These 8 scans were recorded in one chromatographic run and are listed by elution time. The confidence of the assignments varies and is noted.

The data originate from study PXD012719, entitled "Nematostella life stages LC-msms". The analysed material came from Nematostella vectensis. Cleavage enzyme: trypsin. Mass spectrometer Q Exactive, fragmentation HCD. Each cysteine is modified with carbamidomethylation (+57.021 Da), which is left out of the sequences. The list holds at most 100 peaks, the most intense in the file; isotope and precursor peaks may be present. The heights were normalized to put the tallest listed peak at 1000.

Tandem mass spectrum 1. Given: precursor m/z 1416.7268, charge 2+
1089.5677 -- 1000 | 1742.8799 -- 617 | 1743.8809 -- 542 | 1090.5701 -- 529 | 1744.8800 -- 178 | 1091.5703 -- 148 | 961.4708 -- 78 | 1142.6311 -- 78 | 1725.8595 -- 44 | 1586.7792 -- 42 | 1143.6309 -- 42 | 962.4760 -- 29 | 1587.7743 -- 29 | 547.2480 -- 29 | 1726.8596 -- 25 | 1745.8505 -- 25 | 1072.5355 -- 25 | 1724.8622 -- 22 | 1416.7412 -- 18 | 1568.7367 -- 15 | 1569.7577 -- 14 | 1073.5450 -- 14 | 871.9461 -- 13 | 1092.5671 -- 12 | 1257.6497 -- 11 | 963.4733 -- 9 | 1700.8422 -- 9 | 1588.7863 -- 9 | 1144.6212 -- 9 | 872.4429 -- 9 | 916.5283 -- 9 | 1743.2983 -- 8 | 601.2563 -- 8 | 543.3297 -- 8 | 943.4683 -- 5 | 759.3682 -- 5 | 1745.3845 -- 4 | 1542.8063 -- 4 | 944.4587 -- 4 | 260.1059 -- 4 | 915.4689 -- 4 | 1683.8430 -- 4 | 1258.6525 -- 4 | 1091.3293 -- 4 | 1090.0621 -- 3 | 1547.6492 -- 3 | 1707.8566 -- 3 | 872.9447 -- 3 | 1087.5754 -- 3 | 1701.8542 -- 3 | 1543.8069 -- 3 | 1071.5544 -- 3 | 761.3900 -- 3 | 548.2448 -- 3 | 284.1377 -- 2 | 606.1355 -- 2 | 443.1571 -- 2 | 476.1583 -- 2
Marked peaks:
- 871.9461: b16(2+)
- 872.4429: b16(2+) iso1
- 872.9447: b16(2+) iso2
- 1071.5544: y8-H2O
- 1072.5355: y8-NH3
- 1073.5450: y8-NH3 iso1
- 1089.5677: y8
- 1090.5701: y8 iso1
- 1091.5703: y8 iso2
- 1092.5671: y8 iso3
- 1257.6497: b11
- 1258.6525: b11 iso1
- 1724.8622: b16-H2O
- 1725.8595: b16-NH3
- 1726.8596: b16-NH3 iso1
- 1742.8799: b16
- 1743.8809: b16 iso1
- 1744.8800: b16 iso2
Candidates:
1. VKNNLNPDFSKAISVDYYFELVQK with an M+1 precursor 0.45
2. VKNNLNPDFSKAISVDYYFELVQ(deam)K 0.05
Measured neutral mass: 2831.439 Da (M+1 peak)

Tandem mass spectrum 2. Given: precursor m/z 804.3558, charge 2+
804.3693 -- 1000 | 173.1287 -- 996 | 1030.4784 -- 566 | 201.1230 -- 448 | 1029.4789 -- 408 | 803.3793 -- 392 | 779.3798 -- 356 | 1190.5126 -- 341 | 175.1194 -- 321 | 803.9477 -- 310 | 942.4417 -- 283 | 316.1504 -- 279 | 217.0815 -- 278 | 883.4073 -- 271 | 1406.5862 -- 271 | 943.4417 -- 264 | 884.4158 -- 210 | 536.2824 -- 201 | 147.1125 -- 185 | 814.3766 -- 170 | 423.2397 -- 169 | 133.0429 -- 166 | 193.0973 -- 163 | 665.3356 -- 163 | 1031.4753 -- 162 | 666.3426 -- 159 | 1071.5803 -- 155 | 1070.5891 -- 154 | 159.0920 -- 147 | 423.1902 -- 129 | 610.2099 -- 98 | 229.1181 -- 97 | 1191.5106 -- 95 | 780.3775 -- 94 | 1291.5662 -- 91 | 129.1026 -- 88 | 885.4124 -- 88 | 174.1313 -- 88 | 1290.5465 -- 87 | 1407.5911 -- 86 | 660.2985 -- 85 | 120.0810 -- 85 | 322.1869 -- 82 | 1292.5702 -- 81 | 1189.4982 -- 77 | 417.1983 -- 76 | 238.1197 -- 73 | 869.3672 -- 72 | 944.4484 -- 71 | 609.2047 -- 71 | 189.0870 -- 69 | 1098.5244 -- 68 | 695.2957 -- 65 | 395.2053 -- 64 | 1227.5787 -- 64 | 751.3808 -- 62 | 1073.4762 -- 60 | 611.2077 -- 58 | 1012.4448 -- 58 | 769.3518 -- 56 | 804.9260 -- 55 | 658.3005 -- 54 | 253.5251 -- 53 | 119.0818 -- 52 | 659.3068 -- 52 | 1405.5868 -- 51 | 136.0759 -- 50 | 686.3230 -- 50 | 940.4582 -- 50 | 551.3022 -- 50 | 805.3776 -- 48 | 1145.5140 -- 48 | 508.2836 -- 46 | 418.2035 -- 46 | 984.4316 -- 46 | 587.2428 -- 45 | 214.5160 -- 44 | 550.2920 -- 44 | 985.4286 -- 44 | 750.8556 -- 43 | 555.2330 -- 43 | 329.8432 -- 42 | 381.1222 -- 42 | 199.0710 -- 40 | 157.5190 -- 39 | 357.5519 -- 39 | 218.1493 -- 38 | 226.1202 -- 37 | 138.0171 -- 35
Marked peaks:
- 120.0810: immonium F
- 133.0429: immonium C(cam)
- 136.0759: immonium Y
- 173.1287: a2
- 174.1313: a2 iso1
- 175.1194: y1
- 189.0870: DT-CO internal
- 199.0710: DT-H2O internal
- 201.1230: b2
- 217.0815: DT internal
- 229.1181: LD internal
- 316.1504: b3
- 322.1869: y2
- 417.1983: b4
- 418.2035: b4 iso1
- 423.2397: y3
- 551.3022: y4
- 665.3356: y5
- 666.3426: y5 iso1
- 779.3798: y6
- 780.3775: y6 iso1
- 942.4417: y7
- 943.4417: y7 iso1
- 944.4484: y7 iso2
- 1012.4448: y8-NH3
- 1029.4789: y8
- 1030.4784: y8 iso1
- 1031.4753: y8 iso2
- 1189.4982: y9
- 1290.5465: y10
- 1405.5868: y11
- 1406.5862: y11 iso1
- 1407.5911: y11 iso2
Candidates:
1. SLDTCSYNNQTFR with an M+2 precursor 0.99
Molecular formula: C66H100N20O25S
Intensity explained: 51%
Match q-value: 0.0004
Measured neutral mass: 1606.697 Da (M+2 peak)

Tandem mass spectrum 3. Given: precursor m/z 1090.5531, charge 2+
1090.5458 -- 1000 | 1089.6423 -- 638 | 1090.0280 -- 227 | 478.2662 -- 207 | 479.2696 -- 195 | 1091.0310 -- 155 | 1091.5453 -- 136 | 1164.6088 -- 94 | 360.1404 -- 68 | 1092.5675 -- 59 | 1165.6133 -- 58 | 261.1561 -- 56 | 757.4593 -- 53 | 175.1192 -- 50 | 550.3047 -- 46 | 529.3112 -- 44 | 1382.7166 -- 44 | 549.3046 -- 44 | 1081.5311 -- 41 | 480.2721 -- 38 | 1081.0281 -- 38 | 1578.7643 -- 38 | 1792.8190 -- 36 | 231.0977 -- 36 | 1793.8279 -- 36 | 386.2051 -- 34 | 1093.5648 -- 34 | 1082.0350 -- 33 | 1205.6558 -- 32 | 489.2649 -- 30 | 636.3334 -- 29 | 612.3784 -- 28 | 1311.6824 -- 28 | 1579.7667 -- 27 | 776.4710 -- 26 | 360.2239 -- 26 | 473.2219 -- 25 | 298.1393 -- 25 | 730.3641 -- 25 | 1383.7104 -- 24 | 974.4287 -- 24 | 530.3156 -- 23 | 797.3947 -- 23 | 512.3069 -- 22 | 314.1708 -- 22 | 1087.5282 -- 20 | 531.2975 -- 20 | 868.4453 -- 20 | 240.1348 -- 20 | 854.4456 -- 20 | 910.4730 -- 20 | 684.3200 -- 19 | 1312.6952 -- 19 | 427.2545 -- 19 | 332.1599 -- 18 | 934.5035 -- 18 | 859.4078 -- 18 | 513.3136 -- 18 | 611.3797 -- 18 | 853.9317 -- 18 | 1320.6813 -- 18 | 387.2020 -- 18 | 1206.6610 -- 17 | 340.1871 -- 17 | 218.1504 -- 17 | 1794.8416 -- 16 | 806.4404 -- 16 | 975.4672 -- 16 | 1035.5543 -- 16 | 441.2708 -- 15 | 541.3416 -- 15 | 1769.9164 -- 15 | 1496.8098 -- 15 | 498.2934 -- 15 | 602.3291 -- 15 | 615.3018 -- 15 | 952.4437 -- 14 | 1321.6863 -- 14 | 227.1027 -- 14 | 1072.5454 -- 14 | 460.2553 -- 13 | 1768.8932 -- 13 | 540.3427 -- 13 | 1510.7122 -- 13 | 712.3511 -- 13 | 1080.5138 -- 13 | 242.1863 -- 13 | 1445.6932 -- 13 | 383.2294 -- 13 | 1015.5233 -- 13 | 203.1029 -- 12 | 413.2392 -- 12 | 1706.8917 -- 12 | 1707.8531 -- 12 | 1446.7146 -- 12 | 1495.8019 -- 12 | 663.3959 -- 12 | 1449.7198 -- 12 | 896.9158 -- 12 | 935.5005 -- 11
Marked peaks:
- 203.1029: a2
- 231.0977: b2
- 261.1561: y2
- 360.1404: b3
- 360.2239: y3
- 473.2219: b4
- 489.2649: y4
- 636.3334: y5
- 712.3511: b6-H2O
- 730.3641: b6
- 806.4404: y7
- 853.9317: y16(2+)
- 859.4078: b7
- 910.4730: y17(2+)
- 934.5035: y9
- 935.5005: y9 iso1
- 974.4287: b8
- 1035.5543: y10
- 1081.0281: p-H2O(2+)
- 1081.5311: p-H2O(2+) iso1
- 1082.0350: p-H2O(2+) iso2
- 1087.5282: b9
- 1092.5675: y11
- 1093.5648: y11 iso1
- 1205.6558: y12
- 1206.6610: y12 iso1
- 1320.6813: y13
- 1321.6863: y13 iso1
- 1449.7198: y14
- 1578.7643: y15
- 1579.7667: y15 iso1
- 1706.8917: y16
Candidates:
1. TEELKEEDIGTGAGLFEVNK with an M+1 precursor 0.90
Molecular formula: C94H151N23O36
Intensity explained: 18%
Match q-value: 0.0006
Measured neutral mass: 2179.092 Da (M+1 peak)

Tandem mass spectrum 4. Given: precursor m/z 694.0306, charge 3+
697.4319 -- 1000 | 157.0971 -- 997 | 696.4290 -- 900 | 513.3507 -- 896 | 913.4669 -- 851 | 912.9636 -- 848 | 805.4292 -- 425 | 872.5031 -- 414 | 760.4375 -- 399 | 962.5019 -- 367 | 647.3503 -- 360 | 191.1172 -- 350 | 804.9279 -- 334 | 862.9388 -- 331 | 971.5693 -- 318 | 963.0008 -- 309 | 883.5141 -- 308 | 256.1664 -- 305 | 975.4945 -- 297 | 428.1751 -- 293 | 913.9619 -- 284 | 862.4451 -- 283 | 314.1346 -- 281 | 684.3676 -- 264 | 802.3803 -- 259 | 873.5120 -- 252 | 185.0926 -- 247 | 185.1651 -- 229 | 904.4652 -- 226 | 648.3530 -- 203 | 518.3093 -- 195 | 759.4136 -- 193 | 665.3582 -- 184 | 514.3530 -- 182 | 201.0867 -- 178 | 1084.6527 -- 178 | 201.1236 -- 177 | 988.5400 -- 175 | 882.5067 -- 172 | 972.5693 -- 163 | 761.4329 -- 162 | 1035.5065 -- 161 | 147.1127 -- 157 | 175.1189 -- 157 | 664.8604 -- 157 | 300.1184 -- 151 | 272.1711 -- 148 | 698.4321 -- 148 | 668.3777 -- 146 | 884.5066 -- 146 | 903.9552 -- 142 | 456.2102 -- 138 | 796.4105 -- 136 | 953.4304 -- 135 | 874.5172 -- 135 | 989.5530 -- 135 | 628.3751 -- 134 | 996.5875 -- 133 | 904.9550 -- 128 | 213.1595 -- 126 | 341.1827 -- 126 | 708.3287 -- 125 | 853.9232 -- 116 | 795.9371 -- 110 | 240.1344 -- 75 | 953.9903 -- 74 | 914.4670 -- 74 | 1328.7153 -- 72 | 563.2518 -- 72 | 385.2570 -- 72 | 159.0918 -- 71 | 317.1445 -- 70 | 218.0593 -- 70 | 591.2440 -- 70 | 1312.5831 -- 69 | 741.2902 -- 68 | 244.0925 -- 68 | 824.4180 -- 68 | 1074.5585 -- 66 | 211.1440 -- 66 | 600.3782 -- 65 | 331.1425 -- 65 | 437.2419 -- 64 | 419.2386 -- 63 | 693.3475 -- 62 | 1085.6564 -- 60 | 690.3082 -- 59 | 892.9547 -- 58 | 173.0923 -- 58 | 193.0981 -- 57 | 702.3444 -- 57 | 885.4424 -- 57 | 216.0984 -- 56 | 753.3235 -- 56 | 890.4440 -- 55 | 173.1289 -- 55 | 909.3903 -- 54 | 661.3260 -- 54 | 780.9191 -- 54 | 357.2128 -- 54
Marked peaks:
- 147.1127: y1
- 157.0971: b1
- 256.1664: b2
- 357.2128: b3
- 513.3507: y4
- 514.3530: y4 iso1
- 628.3751: y5
- 668.3777: y11(2+)
- 759.4136: y6
- 796.4105: y14-NH3(2+)
- 804.9279: y14(2+)
- 805.4292: y14(2+) iso1
- 853.9232: y15-NH3(2+)
- 862.4451: y15(2+)
- 862.9388: y15(2+) iso1
- 872.5031: y7
- 873.5120: y7 iso1
- 874.5172: y7 iso2
- 903.9552: y16-H2O(2+)
- 912.9636: y16(2+)
- 913.4669: y16(2+) iso1
- 913.9619: y16(2+) iso2
- 914.4670: y16(2+) iso3
- 953.9903: y17-NH3(2+)
- 962.5019: y17(2+)
- 963.0008: y17(2+) iso1
- 971.5693: y8
- 972.5693: y8 iso1
- 1084.6527: y9
- 1085.6564: y9 iso1
Candidates:
1. (carb)-LVTDGTDNHLVLMDLRPK 0.90
Molecular formula: C89H150N26O29S
Intensity explained: 45%
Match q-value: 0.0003
Protein match: Serine hydroxymethyltransferase (NEMVEDRAFT_v1g129467, A7SS63)
Position in protein: 338-355
Organism: Nematostella vectensis
Measured neutral mass: 2079.070 Da

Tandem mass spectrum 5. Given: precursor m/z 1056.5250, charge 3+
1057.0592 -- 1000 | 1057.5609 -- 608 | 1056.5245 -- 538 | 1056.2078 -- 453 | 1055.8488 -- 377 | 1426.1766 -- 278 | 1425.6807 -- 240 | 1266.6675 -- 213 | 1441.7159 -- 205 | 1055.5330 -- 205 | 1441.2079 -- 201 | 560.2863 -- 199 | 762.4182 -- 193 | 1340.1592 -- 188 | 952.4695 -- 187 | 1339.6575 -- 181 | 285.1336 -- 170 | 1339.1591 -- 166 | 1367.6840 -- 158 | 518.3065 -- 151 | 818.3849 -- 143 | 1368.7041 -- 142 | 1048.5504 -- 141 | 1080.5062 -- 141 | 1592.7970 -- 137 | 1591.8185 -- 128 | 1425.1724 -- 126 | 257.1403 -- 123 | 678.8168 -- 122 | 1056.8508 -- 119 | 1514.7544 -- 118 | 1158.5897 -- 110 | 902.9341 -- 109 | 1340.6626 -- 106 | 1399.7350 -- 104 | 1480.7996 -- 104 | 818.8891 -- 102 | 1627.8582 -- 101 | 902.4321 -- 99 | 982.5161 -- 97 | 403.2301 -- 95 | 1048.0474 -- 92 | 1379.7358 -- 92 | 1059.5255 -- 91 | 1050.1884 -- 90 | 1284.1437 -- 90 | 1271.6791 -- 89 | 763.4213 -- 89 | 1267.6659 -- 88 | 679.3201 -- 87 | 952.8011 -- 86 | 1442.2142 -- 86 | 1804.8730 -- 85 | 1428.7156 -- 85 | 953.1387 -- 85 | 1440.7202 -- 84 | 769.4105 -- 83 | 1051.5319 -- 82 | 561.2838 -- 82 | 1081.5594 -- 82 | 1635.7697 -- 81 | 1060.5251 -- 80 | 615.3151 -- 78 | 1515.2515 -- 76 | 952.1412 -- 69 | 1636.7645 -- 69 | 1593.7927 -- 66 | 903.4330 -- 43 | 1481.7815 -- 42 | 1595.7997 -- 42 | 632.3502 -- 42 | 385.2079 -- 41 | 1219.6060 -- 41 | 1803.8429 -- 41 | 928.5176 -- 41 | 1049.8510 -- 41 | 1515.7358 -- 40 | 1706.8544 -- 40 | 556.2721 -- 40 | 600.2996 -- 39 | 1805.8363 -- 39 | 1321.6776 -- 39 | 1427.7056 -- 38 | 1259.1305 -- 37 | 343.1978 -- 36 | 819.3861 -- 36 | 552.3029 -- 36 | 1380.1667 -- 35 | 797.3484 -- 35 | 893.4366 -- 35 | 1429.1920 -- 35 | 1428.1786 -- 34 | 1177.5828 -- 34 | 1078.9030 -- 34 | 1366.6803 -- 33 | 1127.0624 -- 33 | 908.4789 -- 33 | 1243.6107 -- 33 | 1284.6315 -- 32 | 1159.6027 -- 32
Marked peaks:
- 257.1403: a2
- 285.1336: b2
- 403.2301: y3
- 615.3151: y5
- 928.5176: y8
- 1049.8510: p-NH3(3+)
- 1050.1884: p-NH3(3+) iso1
- 1055.5330: p(3+)
- 1127.0624: y20(2+)
- 1367.6840: b12
- 1440.7202: y26(2+)
- 1514.7544: y13
Candidates:
1. HFNSLEALALDRDAPEEVNDLTVPDVER with an M+3 precursor 0.35
2. HFNSLEALALDRDAPEEVN(deam)DLTVPDVER with an M+2 precursor 0.05
Measured neutral mass: 3166.553 Da (M+3 peak)

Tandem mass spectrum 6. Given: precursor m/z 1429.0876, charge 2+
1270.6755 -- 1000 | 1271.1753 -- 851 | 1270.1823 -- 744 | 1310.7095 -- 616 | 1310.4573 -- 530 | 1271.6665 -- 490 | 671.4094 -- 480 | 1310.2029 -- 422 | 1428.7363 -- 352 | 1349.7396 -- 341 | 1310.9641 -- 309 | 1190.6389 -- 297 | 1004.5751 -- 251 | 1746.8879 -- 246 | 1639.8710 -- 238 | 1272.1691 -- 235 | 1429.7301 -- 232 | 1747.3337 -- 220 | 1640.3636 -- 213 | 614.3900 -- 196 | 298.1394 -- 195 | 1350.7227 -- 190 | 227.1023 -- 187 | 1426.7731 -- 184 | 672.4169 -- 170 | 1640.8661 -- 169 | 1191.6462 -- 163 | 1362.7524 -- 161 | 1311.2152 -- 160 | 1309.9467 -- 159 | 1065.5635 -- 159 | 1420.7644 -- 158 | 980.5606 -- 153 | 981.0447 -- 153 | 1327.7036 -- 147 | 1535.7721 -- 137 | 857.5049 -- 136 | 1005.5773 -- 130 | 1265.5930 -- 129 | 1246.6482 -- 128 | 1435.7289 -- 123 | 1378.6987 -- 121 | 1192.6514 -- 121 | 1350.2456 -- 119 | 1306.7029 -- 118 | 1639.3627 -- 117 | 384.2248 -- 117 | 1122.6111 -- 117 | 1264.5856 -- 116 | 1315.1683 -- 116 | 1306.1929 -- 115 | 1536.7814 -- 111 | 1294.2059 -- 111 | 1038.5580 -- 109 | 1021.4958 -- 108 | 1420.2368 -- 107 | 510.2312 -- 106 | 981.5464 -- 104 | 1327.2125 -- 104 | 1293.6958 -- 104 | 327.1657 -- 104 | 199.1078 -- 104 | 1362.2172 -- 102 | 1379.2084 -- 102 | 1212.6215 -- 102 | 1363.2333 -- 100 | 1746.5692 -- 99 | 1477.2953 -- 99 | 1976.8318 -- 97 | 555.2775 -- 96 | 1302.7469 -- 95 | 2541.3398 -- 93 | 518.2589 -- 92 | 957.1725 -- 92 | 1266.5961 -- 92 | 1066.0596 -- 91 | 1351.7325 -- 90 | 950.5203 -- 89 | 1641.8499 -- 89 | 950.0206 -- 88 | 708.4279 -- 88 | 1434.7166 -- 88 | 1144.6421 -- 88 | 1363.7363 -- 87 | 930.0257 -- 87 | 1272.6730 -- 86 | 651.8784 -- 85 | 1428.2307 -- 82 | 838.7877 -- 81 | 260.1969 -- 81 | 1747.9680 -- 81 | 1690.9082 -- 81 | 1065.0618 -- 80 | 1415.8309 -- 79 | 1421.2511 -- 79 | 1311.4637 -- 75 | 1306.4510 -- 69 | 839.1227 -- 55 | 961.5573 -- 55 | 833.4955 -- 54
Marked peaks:
- 518.2589: y4
- 1021.4958: y9
- 1264.5856: y12
- 1265.5930: y12 iso1
- 1266.5961: y12 iso2
Candidates:
1. DPADFN(deam)GYGCYCGLGGEGFALDDLDR with an M+2 precursor 0.55
Measured neutral mass: 2856.161 Da (M+2 peak)

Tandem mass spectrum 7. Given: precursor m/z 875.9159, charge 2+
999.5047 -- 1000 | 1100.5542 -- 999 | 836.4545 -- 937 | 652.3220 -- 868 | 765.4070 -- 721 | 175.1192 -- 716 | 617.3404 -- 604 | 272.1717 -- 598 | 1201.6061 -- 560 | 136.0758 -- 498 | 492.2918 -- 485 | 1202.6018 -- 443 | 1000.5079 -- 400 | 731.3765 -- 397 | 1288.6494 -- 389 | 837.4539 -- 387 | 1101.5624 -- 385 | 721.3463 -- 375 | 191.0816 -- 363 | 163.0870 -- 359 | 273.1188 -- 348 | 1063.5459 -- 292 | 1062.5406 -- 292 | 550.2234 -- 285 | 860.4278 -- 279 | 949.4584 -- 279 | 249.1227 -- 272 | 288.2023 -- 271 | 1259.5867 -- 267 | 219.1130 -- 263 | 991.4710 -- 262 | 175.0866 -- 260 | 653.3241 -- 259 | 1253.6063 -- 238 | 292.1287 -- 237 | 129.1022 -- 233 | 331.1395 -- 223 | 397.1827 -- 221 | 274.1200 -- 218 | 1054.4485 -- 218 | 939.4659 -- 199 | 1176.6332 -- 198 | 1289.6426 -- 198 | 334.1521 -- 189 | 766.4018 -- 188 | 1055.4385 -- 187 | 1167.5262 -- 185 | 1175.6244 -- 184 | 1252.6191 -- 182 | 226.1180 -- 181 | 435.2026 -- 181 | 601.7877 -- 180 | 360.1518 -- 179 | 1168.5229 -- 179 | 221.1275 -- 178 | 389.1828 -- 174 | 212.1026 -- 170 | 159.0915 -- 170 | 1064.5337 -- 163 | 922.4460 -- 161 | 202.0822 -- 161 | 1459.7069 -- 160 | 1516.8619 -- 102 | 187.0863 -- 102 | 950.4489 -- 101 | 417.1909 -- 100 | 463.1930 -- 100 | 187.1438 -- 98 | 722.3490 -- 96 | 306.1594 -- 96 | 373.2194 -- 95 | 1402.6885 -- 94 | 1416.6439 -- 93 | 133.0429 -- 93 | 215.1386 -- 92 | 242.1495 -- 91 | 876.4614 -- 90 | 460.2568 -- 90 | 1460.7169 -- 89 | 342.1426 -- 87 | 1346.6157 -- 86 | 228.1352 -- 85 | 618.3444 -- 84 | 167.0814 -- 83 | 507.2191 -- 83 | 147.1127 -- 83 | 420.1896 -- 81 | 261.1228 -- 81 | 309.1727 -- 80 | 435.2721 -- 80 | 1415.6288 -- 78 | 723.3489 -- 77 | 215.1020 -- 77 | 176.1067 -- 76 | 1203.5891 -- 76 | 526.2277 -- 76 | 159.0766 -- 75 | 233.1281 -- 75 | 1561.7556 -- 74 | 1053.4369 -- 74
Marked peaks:
- 133.0429: immonium C(cam)
- 136.0758: immonium Y
- 159.0766: TG internal
- 163.0870: a1
- 175.1192: y1
- 191.0816: b1
- 202.0822: NS internal
- 273.1188: TGN internal
- 274.1200: LC internal
- 288.2023: y2
- 292.1287: b2
- 331.1395: b3-H2O
- 360.1518: TGNS internal
- 435.2721: y3
- 463.1930: b4
- 492.2918: y4
- 550.2234: b5
- 652.3220: y5
- 653.3241: y5 iso1
- 721.3463: y13-H2O(2+)
- 765.4070: y6
- 836.4545: y7
- 837.4539: y7 iso1
- 999.5047: y8
- 1000.5079: y8 iso1
- 1100.5542: y9
- 1101.5624: y9 iso1
- 1201.6061: y10
- 1202.6018: y10 iso1
- 1288.6494: y11
- 1289.6426: y11 iso1
- 1402.6885: y12
- 1459.7069: y13
- 1460.7169: y13 iso1
Candidates:
1. (carb)-FTGNSTTYALCGFLR 0.90
Molecular formula: C77H115N21O24S
Intensity explained: 54%
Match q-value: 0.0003
Protein match: 40S ribosomal protein S21 (NEMVEDRAFT_v1g109201, A7S8Q0)
Position in protein: 45-59
Organism: Nematostella vectensis
Measured neutral mass: 1749.817 Da

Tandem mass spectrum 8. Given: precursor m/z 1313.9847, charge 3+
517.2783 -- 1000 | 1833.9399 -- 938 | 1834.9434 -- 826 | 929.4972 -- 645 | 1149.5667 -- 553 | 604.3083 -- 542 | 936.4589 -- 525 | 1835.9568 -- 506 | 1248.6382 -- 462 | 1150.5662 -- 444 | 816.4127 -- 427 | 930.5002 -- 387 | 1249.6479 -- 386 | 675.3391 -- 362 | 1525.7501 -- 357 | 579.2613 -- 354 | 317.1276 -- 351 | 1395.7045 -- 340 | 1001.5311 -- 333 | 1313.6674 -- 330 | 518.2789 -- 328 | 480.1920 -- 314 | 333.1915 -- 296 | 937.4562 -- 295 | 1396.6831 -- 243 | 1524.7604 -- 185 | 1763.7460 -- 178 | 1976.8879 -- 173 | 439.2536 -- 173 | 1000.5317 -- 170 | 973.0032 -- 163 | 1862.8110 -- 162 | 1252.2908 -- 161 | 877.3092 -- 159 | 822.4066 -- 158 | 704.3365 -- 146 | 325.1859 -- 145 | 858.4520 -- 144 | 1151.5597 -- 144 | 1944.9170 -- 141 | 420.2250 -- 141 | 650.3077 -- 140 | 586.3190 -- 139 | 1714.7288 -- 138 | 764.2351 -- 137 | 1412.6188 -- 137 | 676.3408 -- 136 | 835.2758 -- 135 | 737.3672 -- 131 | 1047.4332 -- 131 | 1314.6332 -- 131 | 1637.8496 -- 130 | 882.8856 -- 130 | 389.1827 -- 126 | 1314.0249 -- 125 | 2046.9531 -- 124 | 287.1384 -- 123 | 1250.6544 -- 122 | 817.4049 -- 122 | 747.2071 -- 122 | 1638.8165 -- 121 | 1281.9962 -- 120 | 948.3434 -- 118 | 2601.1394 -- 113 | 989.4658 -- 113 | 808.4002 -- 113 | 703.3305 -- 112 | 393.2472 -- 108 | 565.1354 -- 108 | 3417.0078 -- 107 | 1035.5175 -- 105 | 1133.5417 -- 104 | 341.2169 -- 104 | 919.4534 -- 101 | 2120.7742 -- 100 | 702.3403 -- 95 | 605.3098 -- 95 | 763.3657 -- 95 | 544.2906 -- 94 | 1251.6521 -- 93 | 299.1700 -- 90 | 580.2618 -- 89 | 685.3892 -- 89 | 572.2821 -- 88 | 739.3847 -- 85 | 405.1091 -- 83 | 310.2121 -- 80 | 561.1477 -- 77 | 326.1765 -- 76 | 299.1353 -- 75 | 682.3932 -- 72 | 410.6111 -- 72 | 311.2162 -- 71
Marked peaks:
- 299.1700: b4
- 310.2121: PVL internal
- 317.1276: GVC internal
- 325.1859: VQP internal
- 333.1915: y2
- 341.2169: IVQ internal
- 405.1091: CED internal
- 420.2250: y3
- 439.2536: PVLE internal
- 517.2783: y4
- 518.2789: y4 iso1
- 544.2906: a6
- 565.1354: CCED internal
- 572.2821: b6
- 586.3190: PVLEF internal
- 604.3083: y5
- 605.3098: y5 iso1
- 675.3391: y6
- 676.3408: y6 iso1
- 685.3892: PVLEFV internal
- 703.3305: b7
- 704.3365: b7 iso1
- 816.4127: b8
- 822.4066: y7
- 929.4972: b9
- 930.5002: b9 iso1
- 936.4589: y8
- 937.4562: y8 iso1
- 973.0032: y17-NH3(2+)
- 1000.5317: b10
- 1001.5311: b10 iso1
- 1035.5175: y9
- 1149.5667: y10
- 1150.5662: y10 iso1
- 1151.5597: y10 iso2
- 1248.6382: y11
- 1249.6479: y11 iso1
- 1250.6544: y11 iso2
- 1251.6521: y11 iso3
- 1395.7045: y12
- 1396.6831: y24-NH3(2+)
- 1524.7604: y13
- 1637.8496: y14
- 1763.7460: b16
- 1833.9399: y16
- 1834.9434: y16 iso1
- 1835.9568: y16 iso2
Candidates:
1. AAGVCLMLLAQCCEDAIVQPVLEFVNVNFASPSWK with an M+3 precursor 0.95
Molecular formula: C175H274N44O51S4
Intensity explained: 68%
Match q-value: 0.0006
Protein match: Importin N-terminal domain-containing protein (NEMVEDRAFT_v1g182805, A7RWP4)
Position in protein: 346-380
Organism: Nematostella vectensis
Measured neutral mass: 3938.932 Da (M+3 peak)